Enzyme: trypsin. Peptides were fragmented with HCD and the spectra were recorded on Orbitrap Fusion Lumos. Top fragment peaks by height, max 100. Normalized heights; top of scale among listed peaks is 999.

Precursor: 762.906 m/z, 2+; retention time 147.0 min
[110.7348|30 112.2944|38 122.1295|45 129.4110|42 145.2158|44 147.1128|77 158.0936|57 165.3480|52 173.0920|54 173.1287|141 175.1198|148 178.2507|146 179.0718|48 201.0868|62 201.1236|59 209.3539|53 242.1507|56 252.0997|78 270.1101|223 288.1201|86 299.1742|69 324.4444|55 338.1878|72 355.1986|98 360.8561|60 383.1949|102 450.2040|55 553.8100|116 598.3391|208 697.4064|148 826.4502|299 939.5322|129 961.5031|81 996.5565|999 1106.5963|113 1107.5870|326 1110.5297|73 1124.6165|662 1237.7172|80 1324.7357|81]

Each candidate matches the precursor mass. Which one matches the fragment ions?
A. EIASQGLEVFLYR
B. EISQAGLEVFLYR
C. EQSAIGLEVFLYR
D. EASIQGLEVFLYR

Chosen: D (EASIQGLEVFLYR).

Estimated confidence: 99%
Peak identities:
996.56 y8
1124.62 y9
1107.59 y9-NH3
826.45 y6
270.11 b3-H2O
598.34 y4
697.41 y5
175.12 y1
173.13 internal SI-CO
939.53 y7
553.81 y9-H2O++
1106.60 y9-H2O
383.19 b4-H2O
288.12 b3
1324.74 y11
338.19 y2
299.17 internal IQG
201.09 b2
201.12 internal SI
158.09 y1-NH3
242.15 internal IQ
173.09 a2